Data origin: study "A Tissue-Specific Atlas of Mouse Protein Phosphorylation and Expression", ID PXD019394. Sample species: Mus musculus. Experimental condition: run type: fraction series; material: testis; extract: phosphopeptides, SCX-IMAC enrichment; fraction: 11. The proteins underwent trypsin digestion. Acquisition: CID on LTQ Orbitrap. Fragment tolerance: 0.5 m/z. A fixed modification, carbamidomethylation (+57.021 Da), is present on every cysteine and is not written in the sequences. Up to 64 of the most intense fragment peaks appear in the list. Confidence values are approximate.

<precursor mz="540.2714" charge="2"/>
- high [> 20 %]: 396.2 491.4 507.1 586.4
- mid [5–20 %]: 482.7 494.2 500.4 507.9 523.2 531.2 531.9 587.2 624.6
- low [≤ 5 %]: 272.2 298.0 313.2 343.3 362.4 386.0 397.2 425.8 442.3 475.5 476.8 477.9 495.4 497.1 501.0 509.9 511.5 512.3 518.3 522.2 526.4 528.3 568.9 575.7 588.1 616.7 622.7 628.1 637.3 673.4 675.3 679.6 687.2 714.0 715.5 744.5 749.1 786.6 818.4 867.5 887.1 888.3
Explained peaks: [(586.4, "y5"), (494.2, "b4"), (396.2, "b4-H3PO4"), (687.2, "b6-H2O"), (491.4, "parent-H3PO4^2"), (531.2, "parent-H2O^2"), (397.2, "b4-H3PO4 iso1"), (495.4, "b4 iso1"), (587.2, "y5 iso1")]
ID: GRVT[+79.9663]PNLSR (confidence 90%)
Modifications: phosphorylation on T4
Formula: C41H75N16O16P
Precursor mass error: -0.2 ppm
Intensity explained: 58%
Backbone bonds with an ion: 1 of 8
Source protein: Protein Aster-A (Gramd1a, Q8VEF1)
Protein positions: 276-284
Organism: Mus musculus
Observed mass: 1078.528 Da